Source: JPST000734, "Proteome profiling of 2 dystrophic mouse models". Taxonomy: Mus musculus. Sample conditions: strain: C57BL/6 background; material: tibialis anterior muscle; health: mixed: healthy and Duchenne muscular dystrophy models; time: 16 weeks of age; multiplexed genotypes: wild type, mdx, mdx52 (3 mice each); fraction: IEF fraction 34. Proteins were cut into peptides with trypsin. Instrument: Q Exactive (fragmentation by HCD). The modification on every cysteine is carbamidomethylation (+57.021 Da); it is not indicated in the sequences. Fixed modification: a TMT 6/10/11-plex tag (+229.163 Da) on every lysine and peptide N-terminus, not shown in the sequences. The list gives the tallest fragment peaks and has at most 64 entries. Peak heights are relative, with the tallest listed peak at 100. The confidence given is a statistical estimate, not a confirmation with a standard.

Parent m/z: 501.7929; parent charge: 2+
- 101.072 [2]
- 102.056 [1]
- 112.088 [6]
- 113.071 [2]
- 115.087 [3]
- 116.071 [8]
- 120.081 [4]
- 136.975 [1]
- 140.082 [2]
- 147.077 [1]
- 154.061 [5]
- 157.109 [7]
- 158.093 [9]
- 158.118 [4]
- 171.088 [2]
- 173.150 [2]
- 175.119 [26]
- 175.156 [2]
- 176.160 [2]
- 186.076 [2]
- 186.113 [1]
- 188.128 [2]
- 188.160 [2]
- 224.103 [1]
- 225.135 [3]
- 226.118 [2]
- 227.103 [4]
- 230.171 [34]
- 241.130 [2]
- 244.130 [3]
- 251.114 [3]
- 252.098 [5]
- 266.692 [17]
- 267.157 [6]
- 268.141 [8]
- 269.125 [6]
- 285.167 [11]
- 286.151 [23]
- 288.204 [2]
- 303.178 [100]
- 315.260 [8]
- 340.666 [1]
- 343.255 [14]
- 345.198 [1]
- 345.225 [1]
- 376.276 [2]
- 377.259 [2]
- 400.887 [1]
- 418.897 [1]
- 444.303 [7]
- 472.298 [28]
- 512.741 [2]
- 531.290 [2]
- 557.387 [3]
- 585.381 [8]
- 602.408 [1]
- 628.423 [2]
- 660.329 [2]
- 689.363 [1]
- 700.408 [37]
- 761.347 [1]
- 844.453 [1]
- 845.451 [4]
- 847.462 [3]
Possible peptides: {"LELDAGR": 0.95}
Elemental formula: C40[13C]4H76N11[15N]O14 | Monoisotopic mass: 1001.5708 Da | Explained intensity: 71% | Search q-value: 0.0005 | Protein: Neurexin-1 (Nrxn1, Q9CS84) | Position in protein: 776-782 | Stretches of unproven order: A5-G6
Fragment assignments: {"102.06": "imm(E)", "112.09": "imm(R-NH3)", "157.11": "y1-H2O", "158.09": "y1-NH3", "175.12": "y1", "230.17": "cleaved tag", "285.17": "y3-H2O", "286.15": "y3-NH3", "303.18": "y3", "315.26": "a1", "343.26": "b1", "444.30": "a2", "472.30": "b2", "531.29": "y5", "557.39": "a3", "585.38": "b3", "660.33": "y6", "700.41": "b4"}